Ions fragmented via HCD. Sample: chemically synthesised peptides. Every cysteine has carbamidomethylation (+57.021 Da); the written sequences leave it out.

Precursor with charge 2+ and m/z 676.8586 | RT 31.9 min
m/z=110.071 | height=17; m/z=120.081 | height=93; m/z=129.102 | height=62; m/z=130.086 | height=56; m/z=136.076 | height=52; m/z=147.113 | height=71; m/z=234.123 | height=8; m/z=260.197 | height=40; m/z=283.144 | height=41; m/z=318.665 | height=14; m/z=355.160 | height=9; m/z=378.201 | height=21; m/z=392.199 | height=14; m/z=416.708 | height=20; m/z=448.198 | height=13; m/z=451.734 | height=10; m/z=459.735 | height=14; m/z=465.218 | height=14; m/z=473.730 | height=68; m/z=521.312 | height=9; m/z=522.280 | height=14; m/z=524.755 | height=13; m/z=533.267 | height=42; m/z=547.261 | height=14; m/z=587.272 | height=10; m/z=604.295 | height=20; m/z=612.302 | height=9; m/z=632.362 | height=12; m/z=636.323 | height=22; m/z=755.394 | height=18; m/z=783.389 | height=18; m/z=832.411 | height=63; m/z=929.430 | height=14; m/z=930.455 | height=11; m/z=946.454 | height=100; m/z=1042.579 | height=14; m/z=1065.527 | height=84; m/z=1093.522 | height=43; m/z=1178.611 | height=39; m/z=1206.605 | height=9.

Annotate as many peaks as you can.
110.071  Imm-H
120.081  Imm-F
129.102  y1-H2O
130.086  y1-NH3
136.076  Imm-Y
147.113  y1
260.197  y2
283.144  a2
416.708  b6++
448.198  b3
465.218  b7-NH3++
473.730  b7++
521.312  y4
522.280  internal HRID
547.261  b8++
587.272  b4-NH3
604.295  b4
832.411  b6
929.430  b7-NH3
946.454  b7
1042.579  y8
1065.527  a8
1093.522  b8
1178.611  a9
1206.605  b9

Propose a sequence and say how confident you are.
YFHRIDNFLK - secure

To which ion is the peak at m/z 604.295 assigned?
The annotation at m/z 604.295 is b4, which stands for the first 4 residues (YFHR), charge 1+.

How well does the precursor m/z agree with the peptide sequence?
Theory gives m/z 676.8591; the error is then -0.8 ppm.